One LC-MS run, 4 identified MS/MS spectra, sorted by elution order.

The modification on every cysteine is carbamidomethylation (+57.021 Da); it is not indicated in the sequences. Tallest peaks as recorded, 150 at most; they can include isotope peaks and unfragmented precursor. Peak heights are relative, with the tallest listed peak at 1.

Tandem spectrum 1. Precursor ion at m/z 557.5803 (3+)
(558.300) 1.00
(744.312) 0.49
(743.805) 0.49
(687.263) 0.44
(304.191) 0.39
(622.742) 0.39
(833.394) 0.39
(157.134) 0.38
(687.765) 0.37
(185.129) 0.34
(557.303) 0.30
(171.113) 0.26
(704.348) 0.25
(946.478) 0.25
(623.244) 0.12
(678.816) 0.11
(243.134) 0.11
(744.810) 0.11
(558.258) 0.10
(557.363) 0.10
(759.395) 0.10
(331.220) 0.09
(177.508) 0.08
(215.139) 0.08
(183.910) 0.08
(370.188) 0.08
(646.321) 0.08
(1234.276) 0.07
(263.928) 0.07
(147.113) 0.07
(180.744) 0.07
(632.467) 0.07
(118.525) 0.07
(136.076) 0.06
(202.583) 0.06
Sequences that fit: {"ALLEACEYCDDRR": "90%"}
Modified residues: only the fixed ones
Precursor error: +0.1 ppm
Bond coverage: 4 of 12
Protein's organism: Synechocystis sp.
Ions assigned:
- y(11)²⁺ M+1, 744.31
- y(11)²⁺, 743.81
- y(10)²⁺, 687.26
- y(9)²⁺, 622.74
- a(2), 157.13
- y(10)²⁺ M+1, 687.77
- b(2), 185.13
- y(9)²⁺ M+1, 623.24
- int LE, 243.13
- y(11)²⁺ M+2, 744.81
- y(2), 331.22
- int LE-CO, 215.14
- immonium Y, 136.08

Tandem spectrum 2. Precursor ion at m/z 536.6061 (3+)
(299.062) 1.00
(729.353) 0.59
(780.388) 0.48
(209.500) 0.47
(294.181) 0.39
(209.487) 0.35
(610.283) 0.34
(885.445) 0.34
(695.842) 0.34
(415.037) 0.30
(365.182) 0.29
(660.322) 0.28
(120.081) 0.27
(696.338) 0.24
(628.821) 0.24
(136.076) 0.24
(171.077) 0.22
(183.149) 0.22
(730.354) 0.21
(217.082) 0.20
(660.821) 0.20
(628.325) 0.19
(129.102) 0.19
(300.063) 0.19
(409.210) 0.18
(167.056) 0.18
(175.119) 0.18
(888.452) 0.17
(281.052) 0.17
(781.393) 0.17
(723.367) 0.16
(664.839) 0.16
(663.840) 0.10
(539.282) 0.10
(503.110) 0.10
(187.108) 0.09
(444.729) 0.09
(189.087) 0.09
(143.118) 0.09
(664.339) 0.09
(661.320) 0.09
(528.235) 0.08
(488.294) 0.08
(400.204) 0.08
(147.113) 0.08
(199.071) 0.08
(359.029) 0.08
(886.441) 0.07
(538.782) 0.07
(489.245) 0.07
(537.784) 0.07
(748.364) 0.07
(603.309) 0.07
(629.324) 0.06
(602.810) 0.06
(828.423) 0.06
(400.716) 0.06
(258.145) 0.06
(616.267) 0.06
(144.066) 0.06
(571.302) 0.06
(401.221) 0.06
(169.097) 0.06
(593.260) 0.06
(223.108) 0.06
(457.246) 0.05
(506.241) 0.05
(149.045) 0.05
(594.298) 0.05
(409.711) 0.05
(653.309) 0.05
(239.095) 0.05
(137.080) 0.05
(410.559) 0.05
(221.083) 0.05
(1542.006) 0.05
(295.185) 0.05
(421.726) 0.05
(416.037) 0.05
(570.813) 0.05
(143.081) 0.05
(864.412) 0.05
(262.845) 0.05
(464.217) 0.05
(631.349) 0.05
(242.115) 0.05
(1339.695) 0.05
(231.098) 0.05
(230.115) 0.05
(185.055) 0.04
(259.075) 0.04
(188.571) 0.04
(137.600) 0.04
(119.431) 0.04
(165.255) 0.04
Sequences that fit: {"IQRTDDVGLNSDFK": "99%"}
Modified residues: none
Precursor error: +0.9 ppm
Bond coverage: 7 of 13
Protein's organism: Synechocystis sp.
Ions assigned:
- b(6), 729.35
- y(7), 780.39
- y(2), 294.18
- y(5), 610.28
- b(8), 885.45
- b(6)²⁺, 365.18
- immonium F, 120.08
- b(6) M+1, 730.35
- y(1)-H2O, 129.10
- y(3), 409.21
- y(7) M+1, 781.39
- y(6), 723.37
- y(1), 147.11
- b(8) M+1, 886.44
- b(7), 828.42
- y(5)-NH3, 593.26
- y(2) M+1, 295.19

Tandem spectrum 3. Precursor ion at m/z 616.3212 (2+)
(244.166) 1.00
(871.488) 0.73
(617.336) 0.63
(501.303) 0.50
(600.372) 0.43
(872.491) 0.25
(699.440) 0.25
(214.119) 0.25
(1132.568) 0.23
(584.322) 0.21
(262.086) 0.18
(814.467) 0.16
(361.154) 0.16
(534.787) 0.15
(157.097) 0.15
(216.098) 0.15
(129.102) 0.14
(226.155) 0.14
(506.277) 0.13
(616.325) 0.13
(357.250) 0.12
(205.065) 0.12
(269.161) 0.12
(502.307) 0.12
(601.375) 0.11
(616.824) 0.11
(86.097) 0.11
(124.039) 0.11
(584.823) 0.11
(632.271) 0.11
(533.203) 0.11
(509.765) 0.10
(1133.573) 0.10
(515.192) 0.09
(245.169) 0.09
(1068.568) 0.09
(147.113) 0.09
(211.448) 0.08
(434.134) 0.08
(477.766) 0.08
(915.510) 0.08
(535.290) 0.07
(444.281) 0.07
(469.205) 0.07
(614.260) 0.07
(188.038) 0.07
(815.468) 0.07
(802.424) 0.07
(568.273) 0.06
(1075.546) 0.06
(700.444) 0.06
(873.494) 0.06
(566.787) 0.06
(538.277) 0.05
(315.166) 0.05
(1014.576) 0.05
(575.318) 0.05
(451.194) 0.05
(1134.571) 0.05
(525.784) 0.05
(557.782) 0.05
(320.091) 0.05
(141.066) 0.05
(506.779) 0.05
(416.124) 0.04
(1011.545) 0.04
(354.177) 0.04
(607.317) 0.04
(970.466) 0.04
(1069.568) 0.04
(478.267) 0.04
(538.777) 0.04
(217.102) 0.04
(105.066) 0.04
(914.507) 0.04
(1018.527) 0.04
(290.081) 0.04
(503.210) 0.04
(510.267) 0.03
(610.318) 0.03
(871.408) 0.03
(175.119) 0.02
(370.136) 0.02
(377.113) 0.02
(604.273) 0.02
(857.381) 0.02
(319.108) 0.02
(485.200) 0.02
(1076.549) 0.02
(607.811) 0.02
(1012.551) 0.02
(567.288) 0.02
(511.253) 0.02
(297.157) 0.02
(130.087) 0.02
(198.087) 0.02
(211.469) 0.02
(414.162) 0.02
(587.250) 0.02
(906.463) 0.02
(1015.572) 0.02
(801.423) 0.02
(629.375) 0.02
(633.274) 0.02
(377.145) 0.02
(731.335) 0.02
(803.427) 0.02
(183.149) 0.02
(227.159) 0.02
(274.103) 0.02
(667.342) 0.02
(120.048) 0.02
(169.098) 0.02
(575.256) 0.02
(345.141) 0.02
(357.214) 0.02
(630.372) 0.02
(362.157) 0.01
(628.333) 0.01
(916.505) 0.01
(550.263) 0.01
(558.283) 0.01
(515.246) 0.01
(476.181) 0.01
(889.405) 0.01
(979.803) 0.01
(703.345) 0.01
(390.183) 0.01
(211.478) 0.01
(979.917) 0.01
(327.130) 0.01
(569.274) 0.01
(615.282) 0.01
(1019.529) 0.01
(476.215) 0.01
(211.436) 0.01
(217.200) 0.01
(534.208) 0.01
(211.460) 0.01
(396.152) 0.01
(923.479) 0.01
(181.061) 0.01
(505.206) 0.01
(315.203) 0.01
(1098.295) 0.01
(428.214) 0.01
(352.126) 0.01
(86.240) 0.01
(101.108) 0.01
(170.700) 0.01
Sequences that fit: {"VGGM[+15.9949]GDVVGSLPK": "99%"}
Modified residues: oxidation on M4
Precursor error: +0.0 ppm
Bond coverage: 12 of 12
Protein's organism: Synechocystis sp.
Ions assigned:
- y(2), 244.17
- y(9), 871.49
- y(5), 501.30
- y(6), 600.37
- y(9) M+1, 872.49
- y(7), 699.44
- b(3), 214.12
- y(12), 1132.57
- prec-CH4SO²⁺, 584.32
- int GGM[+15.9949], 262.09
- y(8), 814.47
- b(4), 361.15
- y(12)-CH4SO²⁺, 534.79
- b(2), 157.10
- a(2), 129.10
- y(2)-H2O, 226.16
- y(11)-CH4SO²⁺, 506.28
- prec²⁺, 616.33
- y(3), 357.25
- int GM[+15.9949], 205.07
- y(5) M+1, 502.31
- y(6) M+1, 601.38
- prec²⁺ M+1, 616.82
- immonium L/I, 86.10
- prec-CH4SO²⁺ M+1, 584.82
- b(7), 632.27
- b(6), 533.20
- y(10)²⁺, 509.77
- y(12) M+1, 1133.57
- b(6)-H2O, 515.19
- y(2) M+1, 245.17
- y(12)-CH4SO, 1068.57
- y(1), 147.11
- y(10)-CH4SO²⁺, 477.77
- y(12)-CH4SO²⁺ M+1, 535.29
- y(4), 444.28
- b(6)-CH4SO, 469.21
- b(7)-H2O, 614.26
- y(8) M+1, 815.47
- b(7)-CH4SO, 568.27
- y(11), 1075.55
- y(7) M+1, 700.44
- y(9) M+2, 873.49
- y(12)²⁺, 566.79
- y(11)²⁺, 538.28
- y(12) M+2, 1134.57
- y(12)-H2O²⁺, 557.78
- int M[+15.9949]GD, 320.09
- y(11)-CH4SO²⁺ M+1, 506.78
- y(11)-CH4SO, 1011.55
- b(5)-CH4SO, 354.18
- prec-H2O²⁺, 607.32
- b(11)-H2O, 970.47
- y(12)-CH4SO M+1, 1069.57
- y(10)-CH4SO²⁺ M+1, 478.27
- y(11)²⁺ M+1, 538.78
- y(10), 1018.53
- y(10)²⁺ M+1, 510.27
- int GM[+15.9949]GD, 377.11
- a(7), 604.27
- b(10)-H2O, 857.38
- int GGM[+15.9949]G, 319.11
- y(11) M+1, 1076.55
- y(11)-CH4SO M+1, 1012.55
- y(12)²⁺ M+1, 567.29
- b(4)-CH4SO, 297.16
- y(1)-NH3, 130.09
- b(7) M+1, 633.27
- b(8), 731.34
- y(2)-H2O M+1, 227.16
- b(8)-CH4SO, 667.34
- int VGSL, 357.21
- b(4) M+1, 362.16
- y(12)-H2O²⁺ M+1, 558.28
- a(8), 703.35
- b(7)-CH4SO M+1, 569.27
- y(10) M+1, 1019.53
- b(6) M+1, 534.21
- a(6), 505.21
- immonium K, 101.11

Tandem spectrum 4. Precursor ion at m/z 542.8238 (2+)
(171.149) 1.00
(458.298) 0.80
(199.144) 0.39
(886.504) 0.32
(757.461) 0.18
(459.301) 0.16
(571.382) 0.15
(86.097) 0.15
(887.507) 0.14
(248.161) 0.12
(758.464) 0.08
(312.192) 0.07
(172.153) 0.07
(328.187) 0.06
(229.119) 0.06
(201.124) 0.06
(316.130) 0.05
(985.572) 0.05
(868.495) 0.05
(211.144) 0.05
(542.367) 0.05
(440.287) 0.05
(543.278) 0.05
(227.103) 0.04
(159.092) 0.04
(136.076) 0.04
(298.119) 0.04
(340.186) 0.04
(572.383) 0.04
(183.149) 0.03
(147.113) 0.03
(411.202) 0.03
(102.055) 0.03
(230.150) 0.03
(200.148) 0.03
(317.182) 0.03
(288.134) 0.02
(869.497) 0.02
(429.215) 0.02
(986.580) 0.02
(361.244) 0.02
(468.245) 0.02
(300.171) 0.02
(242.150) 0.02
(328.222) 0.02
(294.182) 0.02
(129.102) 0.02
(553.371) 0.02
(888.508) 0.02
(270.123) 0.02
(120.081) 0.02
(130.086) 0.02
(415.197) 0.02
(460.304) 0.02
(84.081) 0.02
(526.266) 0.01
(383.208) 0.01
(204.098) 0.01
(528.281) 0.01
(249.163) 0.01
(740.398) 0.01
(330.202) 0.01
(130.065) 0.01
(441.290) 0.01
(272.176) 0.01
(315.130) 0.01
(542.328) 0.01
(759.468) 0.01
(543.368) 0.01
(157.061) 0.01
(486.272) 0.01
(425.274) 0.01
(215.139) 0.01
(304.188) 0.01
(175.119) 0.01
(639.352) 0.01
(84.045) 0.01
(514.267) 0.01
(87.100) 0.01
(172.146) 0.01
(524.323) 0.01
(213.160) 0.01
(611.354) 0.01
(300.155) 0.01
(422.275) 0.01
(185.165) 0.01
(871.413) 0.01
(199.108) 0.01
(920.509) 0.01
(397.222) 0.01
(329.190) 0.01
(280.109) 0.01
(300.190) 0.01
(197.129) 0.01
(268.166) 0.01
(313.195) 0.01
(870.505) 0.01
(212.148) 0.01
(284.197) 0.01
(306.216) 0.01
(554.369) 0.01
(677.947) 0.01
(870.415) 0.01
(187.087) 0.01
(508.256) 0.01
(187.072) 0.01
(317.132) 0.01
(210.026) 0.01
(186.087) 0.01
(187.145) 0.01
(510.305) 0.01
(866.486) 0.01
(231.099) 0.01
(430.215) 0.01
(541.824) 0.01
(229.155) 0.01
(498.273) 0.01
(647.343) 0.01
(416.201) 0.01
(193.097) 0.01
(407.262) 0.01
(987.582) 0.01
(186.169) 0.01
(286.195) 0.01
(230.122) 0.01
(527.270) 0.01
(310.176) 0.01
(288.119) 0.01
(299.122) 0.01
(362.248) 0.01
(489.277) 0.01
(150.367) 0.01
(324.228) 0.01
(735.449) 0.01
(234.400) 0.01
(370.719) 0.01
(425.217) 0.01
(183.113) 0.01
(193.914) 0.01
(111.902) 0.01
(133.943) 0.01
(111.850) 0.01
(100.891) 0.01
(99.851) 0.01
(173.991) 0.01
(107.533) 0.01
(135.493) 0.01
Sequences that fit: {"VVEWLPLTK": "99%"}
Modified residues: none
Precursor error: +0.2 ppm
Bond coverage: 8 of 8
Protein's organism: Synechocystis sp.
Ions assigned:
- a(2), 171.15
- y(4), 458.30
- b(2), 199.14
- y(7), 886.50
- y(6), 757.46
- y(4) M+1, 459.30
- y(5), 571.38
- immonium L/I, 86.10
- y(7) M+1, 887.51
- y(2), 248.16
- y(6) M+1, 758.46
- int PLT, 312.19
- a(2) M+1, 172.15
- b(3), 328.19
- int VE, 229.12
- int VE-CO, 201.12
- int EW, 316.13
- y(8), 985.57
- y(7)-H2O, 868.50
- int LP, 211.14
- y(4)-H2O, 440.29
- immonium W, 159.09
- int EW-H2O, 298.12
- y(5) M+1, 572.38
- int LP-CO, 183.15
- y(1), 147.11
- int EWL-H2O, 411.20
- immonium E, 102.06
- y(2)-H2O, 230.15
- b(2) M+1, 200.15
- int EW-CO, 288.13
- y(7)-H2O M+1, 869.50
- int EWL, 429.22
- y(8) M+1, 986.58
- y(3), 361.24
- int WL, 300.17
- int PLT-H2O, 294.18
- y(1)-H2O, 129.10
- y(5)-H2O, 553.37
- y(7) M+2, 888.51
- y(1)-NH3, 130.09
- int VEW, 415.20
- y(4) M+2, 460.30
- immonium K-NH3, 84.08
- int EWLP, 526.27
- int VEWL, 528.28
- y(2) M+1, 249.16
- y(4)-H2O M+1, 441.29
- int WL-CO, 272.18
- y(6) M+2, 759.47
- a(4), 486.27
- int LPLT, 425.27
- int LT, 215.14
- immonium E-H2O, 84.05
- b(4), 514.27
- immonium L/I M+1, 87.10
- int WLP, 397.22
- b(3) M+1, 329.19
- a(3), 300.19
- int LT-H2O, 197.13
- int PLT M+1, 313.20
- y(7)-H2O M+2, 870.51
- int LP M+1, 212.15
- y(5)-H2O M+1, 554.37
- int EW M+1, 317.13
- int LT-CO, 187.15
- int WLPL, 510.31
- int EWL M+1, 430.22
- int VEW M+1, 416.20
- y(8) M+2, 987.58
- y(5)²⁺, 286.20
- int VE M+1, 230.12
- int EWLP M+1, 527.27
- b(3)-H2O, 310.18
- int EW-H2O M+1, 299.12
- y(3) M+1, 362.25
- int LPL, 324.23
- y(6)-NH3²⁺, 370.72

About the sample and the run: The sample derives from Synechocystis sp. PCC 6803 substr. GT-I. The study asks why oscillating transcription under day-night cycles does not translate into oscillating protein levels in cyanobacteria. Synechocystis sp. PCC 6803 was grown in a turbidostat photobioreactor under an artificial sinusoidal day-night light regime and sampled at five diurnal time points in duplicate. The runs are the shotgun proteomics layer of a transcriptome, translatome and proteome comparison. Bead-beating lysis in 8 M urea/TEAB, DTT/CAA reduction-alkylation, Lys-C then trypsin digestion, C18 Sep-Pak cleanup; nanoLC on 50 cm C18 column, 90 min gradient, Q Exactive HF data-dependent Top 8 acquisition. Sample details: strain: PCC 6803 substrain GT-I; material: cells; medium: BG-11; setting: turbidostat photobioreactor, artificial day-night light regime, 7% CO2. Digest: trypsin. Mass spectrometer: Q Exactive HF. Fragmentation method: HCD.